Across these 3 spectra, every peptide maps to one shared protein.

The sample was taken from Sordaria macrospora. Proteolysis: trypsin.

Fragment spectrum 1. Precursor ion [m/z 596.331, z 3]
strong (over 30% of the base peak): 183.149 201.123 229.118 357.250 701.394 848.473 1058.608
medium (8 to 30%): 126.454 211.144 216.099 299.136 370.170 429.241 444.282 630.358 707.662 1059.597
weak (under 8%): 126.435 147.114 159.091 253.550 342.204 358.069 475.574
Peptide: DLISQTAPIFAWSPLK
Certainty: very high, 99%
Peaks accounted for: 848.47 y7 | 201.12 a2 | 1058.61 y9 | 183.15 PI-CO internal | 229.12 b2 | 701.39 y6 | 357.25 y3 | 444.28 y4 | 630.36 y5 | 429.24 b4 | 216.10 SQ internal | 211.14 PI internal | 147.11 y1 | 159.09 imm(W) | 342.20 b3

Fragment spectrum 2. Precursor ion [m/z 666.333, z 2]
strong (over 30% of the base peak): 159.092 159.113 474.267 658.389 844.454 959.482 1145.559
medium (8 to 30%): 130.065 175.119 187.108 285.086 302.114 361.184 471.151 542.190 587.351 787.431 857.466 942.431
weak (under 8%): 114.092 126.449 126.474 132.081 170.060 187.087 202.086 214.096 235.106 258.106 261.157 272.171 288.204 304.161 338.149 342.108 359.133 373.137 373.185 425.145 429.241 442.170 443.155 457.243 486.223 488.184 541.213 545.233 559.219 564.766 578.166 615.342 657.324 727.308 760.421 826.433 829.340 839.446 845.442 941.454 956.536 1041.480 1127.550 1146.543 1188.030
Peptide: SVWDGEAILGER
Certainty: very high, 99%
Peaks accounted for: 844.45 y8 | 959.48 y9 | 159.09 imm(W) | 159.11 a2 | 1145.56 y10 | 658.39 y6 | 474.27 y4 | 587.35 y5 | 361.18 y3 | 187.11 b2 | 302.11 WD internal | 175.12 y1 | 787.43 y7 | 564.77 y10-NH3++ | 373.14 DGEA internal | 1127.55 y10-H2O | 359.13 WDG internal | 727.31 b7-H2O | 457.24 y4-NH3 | 657.32 parent-H2O++ | 373.19 b3 | 304.16 y2 | 545.23 b5 | 258.11 GEA internal

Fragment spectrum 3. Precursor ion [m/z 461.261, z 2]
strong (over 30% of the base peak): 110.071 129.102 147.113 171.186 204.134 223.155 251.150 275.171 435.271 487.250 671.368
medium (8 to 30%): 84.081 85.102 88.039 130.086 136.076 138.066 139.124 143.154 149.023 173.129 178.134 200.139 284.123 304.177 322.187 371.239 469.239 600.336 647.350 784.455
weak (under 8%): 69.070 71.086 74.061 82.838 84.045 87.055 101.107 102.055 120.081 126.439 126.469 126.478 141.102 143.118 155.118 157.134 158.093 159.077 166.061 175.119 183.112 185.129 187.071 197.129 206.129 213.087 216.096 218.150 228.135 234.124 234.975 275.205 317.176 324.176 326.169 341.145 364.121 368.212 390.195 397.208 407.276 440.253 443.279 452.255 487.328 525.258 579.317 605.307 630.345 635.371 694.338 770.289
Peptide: HLALPDAGK
Certainty: very high, 99%
Peaks accounted for: 110.07 imm(H) | 223.16 a2 | 251.15 b2 | 487.25 y5 | 275.17 y3 | 671.37 y7 | 129.10 y1-H2O | 147.11 y1 | 435.27 b4 | 204.13 y2 | 84.08 imm(K-NH3) | 322.19 b3 | 784.46 y8 | 304.18 b3-H2O | 647.35 b6 | 600.34 y6 | 130.09 y1-NH3 | 284.12 PDA internal | 469.24 y5-H2O | 88.04 imm(D) | 213.09 PD internal | 407.28 a4 | 341.15 PDAG internal | 157.13 LA-CO internal | 185.13 LA internal | 390.20 y4 | 101.11 imm(K) | 159.08 DA-CO internal | 326.17 LPD internal | 324.18 b6++ | 452.26 parent-H2O++ | 397.21 ALPD internal | 187.07 DA internal

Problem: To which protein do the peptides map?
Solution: Uncharacterized protein (SMACR_06222, A0A8S8ZSP8).

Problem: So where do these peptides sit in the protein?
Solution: DLISQTAPIFAWSPLK (81-96), SVWDGEAILGER (116-127), HLALPDAGK (146-154).

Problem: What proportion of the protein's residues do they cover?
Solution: A total of 37 of 310 residues (12%).